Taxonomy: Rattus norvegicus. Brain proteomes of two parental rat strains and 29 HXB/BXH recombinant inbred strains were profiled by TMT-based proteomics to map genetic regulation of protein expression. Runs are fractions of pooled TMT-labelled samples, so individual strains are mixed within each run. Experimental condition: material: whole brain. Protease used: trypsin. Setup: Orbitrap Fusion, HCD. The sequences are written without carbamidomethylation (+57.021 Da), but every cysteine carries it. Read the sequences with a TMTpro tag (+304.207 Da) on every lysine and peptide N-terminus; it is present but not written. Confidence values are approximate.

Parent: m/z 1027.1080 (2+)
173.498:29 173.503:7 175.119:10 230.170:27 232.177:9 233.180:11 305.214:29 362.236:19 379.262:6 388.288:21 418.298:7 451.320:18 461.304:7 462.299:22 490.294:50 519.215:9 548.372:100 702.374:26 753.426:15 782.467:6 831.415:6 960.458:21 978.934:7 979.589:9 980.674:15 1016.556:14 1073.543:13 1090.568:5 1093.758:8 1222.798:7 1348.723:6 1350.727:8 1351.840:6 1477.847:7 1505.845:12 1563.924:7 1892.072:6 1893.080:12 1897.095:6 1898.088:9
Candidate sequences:
1) GQPDEELKPK, firm
Chemical formula: C73[13C]21H156N16[15N]6O27
Monoisotopic mass: 2052.2037 Da
Precursor mass error: -1.1 ppm
Cleavages seen: 8 of 9
Protein's organism: Rattus norvegicus
Precursor neutral mass: 2052.201 Da
Assigned peaks: 451.320 [y(1)] | 548.372 [y(2)] | 980.674 [y(3)] | 1093.758 [y(4)] | 1222.798 [y(5)] | 1351.840 [y(6)] | 1563.924 [y(8)] | 782.467 [y(8)(2+)] | 362.236 [b(1)] | 490.294 [b(2)] | 702.374 [b(4)] | 831.415 [b(5)] | 960.458 [b(6)] | 1073.543 [b(7)] | 1505.845 [b(8)] | 753.426 [b(8)(2+)] | 462.299 [a(2)] | 1477.847 [a(8)] | 1016.556 [int. PDEELK] | 305.214 [intact tag]